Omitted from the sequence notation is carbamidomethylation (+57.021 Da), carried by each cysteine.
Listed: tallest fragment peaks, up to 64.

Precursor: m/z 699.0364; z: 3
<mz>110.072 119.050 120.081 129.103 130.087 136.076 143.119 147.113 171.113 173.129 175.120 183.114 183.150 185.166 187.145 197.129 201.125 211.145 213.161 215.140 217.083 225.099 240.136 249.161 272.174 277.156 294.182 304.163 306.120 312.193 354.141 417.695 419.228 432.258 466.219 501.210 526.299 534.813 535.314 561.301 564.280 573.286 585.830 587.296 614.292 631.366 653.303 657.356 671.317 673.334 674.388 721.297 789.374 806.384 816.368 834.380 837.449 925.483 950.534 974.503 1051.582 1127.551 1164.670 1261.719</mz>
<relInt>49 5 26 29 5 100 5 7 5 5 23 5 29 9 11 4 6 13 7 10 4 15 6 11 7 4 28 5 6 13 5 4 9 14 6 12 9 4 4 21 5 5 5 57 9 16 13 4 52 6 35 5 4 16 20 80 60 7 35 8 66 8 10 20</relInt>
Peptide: HSQ[Deamidated]FIGYPITLYLEKER
Probability: 50%
Next best: HSQ[Deamidated]FLGYPITLYLEKER - 50%
Mass alone cannot separate the I and L versions.
Neutral mass: 2094.087 Da
Labelled peaks for the leading candidate: 110.072 (imm H), 120.081 (imm F), 136.076 (imm Y), 143.119 (internal IG-CO), 171.113 (internal IG), 175.120 (y1), 183.150 (internal PI-CO), 187.145 (internal IT-CO), 197.129 (internal IT-H2O), 211.145 (internal PI), 215.140 (internal IT), 217.083 (internal SQ[Deamidated]), 225.099 (b2), 249.161 (internal LY-CO), 277.156 (internal LY), 294.182 (internal PIT-H2O), 304.163 (y2), 312.193 (internal PIT), 354.141 (b3), 417.695 (b7 2+), 419.228 (y6 2+), 432.258 (y3), 466.219 (b8 2+), 501.210 (b4), 526.299 (y8 2+), 561.301 (y4), 564.280 (b10-H2O 2+), 573.286 (b10 2+), 614.292 (b5), 631.366 (y10 2+), 653.303 (b6-H2O), 657.356 (y5-NH3), 671.317 (b6), 674.388 (y5), 806.384 (a7), 816.368 (b7-H2O), 834.380 (b7), 837.449 (y6), 950.534 (y7), 1051.582 (y8), 1127.551 (b10-H2O), 1164.670 (y9), 1261.719 (y10)

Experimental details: Sample organism: Homo sapiens. Recorded for this sample: material: cell line; strain: IOSE397. Protease: trypsin. Fragmentation used: HCD.